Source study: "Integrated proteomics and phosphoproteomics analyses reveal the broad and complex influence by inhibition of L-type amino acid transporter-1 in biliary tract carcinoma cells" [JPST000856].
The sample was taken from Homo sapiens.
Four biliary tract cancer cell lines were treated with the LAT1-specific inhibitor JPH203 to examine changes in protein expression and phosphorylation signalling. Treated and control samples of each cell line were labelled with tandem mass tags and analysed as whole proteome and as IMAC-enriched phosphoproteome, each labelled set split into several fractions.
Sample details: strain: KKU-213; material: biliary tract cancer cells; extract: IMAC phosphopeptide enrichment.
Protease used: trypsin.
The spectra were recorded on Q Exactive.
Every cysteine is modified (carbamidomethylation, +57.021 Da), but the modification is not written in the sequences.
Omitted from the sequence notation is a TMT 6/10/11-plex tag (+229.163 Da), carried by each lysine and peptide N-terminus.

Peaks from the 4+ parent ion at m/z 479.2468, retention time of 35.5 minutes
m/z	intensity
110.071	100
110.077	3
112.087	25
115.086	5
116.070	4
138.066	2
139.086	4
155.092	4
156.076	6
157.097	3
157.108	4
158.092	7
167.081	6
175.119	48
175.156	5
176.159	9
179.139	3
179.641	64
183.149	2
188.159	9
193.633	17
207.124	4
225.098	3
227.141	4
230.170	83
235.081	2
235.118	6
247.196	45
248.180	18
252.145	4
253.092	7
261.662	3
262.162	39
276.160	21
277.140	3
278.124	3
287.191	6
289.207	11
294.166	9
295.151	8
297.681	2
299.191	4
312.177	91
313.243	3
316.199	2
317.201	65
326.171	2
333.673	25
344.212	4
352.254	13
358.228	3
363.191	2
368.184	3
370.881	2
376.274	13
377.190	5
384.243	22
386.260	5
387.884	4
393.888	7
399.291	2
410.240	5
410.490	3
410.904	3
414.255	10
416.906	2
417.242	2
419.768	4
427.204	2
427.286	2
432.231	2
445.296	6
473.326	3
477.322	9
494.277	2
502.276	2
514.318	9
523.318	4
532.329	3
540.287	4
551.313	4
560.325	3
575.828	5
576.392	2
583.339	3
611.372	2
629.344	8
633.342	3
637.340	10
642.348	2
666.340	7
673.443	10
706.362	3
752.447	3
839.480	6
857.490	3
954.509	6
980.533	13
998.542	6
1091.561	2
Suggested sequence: SPHDSKS(+79.97)PLDHR [70%] / SPHDS(+79.97)KSPLDHR [30%]
Protein match: Chromodomain-helicase-DNA-binding protein 2 (CHD2, O14647) | Species: Homo sapiens
Fragment ions for the leading candidate:
110.071 immonium H
112.087 immonium R-NH3
157.108 y1-H2O+
158.092 y1-NH3+
175.119 y1+
207.124 internal-PH-CO
225.098 internal-HD-CO
230.170 tag ion
235.118 internal-PH
253.092 internal-HD
276.160 b3++
289.207 a1+
294.166 y2-H2O+
295.151 y2-NH3+
312.177 y2+
317.201 b1+
326.171 internal-PLD
333.673 b4++
368.184 b5-H2O++
370.881 b6+++
377.190 b5++
386.260 a2+
414.255 b2+
427.204 y3+
427.286 internal-SK-H2O
445.296 internal-SK
523.318 a3+
540.287 y4+
551.313 b3+
560.325 internal-DSK
575.828 y8-H3PO4++
633.342 y9-H3PO4++
637.340 y5+
666.340 b4+
706.362 y6-H3PO4+